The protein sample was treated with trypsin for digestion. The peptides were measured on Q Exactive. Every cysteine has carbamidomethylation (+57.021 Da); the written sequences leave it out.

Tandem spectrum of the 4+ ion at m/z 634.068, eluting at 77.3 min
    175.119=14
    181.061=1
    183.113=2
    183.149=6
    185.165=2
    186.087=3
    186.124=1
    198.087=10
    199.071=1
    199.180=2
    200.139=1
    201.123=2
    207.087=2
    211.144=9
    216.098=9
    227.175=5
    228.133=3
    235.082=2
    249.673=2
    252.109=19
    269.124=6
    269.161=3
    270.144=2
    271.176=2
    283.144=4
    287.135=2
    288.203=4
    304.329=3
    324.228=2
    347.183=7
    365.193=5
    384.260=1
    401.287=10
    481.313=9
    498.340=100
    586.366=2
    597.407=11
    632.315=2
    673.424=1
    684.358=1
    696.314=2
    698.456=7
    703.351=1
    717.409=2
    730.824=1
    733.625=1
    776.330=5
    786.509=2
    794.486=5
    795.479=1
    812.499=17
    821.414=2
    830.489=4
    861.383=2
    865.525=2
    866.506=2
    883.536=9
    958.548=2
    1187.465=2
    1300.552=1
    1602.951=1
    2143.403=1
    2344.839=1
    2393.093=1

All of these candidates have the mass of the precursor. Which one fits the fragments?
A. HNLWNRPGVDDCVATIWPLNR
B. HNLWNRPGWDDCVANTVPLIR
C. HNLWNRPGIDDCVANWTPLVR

Best fit: B
Counting the matched b and y ions gives 4 for A, 15 for B and 4 for C.

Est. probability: 0.99
Assignments:
y4	498.340
b2	252.109
y7	812.499
y1	175.119
y5	597.407
int NT-H2O	198.087
y3	401.287
y4-NH3	481.313
int NT	216.098
y8	883.536
int PL	211.144
y6	698.456
b3-H2O	347.183
int PL-CO	183.149
int ANT-H2O	269.124
y7-H2O	794.486
int LI	227.175
b12²⁺	776.330
b3	365.193
y2	288.203
int AN	186.087
int NL	228.133
y2-NH3	271.176
b11²⁺	696.314
int TV-H2O	183.113
int TV	201.123
int ANT	287.135
int LI-CO	199.180
y4²⁺	249.673
b6	821.414
b2-NH3	235.082
y8-H2O	865.525
y8-NH3	866.506
int PLI	324.228
b14²⁺	861.383
int NL-CO	200.139
y3-NH3	384.260
y7-NH3	795.479